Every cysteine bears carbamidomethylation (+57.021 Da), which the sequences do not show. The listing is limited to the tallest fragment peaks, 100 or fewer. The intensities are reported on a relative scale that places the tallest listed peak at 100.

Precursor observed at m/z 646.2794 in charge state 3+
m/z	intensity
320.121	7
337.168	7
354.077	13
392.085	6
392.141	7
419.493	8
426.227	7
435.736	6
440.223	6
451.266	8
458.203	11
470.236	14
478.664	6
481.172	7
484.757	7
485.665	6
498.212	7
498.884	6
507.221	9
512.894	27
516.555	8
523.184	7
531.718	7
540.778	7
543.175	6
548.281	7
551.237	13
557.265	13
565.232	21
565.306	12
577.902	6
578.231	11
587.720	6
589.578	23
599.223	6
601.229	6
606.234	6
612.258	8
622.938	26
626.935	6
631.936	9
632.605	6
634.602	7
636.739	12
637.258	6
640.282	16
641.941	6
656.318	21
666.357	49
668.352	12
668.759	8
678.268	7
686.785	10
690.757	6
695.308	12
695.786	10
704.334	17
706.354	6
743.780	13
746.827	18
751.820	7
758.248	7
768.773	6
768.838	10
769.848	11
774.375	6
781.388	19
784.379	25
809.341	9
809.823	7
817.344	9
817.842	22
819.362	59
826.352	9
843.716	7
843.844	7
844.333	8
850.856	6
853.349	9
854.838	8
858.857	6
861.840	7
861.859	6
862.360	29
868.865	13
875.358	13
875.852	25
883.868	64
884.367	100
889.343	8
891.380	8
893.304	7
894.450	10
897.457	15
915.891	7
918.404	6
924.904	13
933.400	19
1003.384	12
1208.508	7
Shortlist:
  AVDDFNQQSLDTNLYR with a calcium ion in place of two protons (+37.947 Da) (unlocalised) - 90%
Fragment ions:
* 884.367 = y14++ M+1
* 883.868 = y14++
* 666.357 = y5+
* 875.852 = y14-NH3++ M+1
* 589.578 = y14+++
* 817.842 = y13-NH3++
* 933.400 = y15++
* 640.282 = prec-H2O+++
* 551.237 = y13+++
* 875.358 = y14-NH3++
* 565.306 = y4+
* 695.308 = y11++
* 458.203 = y7-NH3++
* 768.838 = y12++
* 686.785 = y11-NH3++
* 817.344 = y13-H2O++
* 826.352 = y13++
* 451.266 = y3+
* 548.281 = y4-NH3+
* 918.404 = b8+

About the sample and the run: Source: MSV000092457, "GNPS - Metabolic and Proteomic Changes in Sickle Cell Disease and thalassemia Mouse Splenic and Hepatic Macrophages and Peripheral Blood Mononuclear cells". Biological source: Mus musculus. Enzymatic digestion was performed using trypsin. Acquisition instrument: timsTOF Pro 2.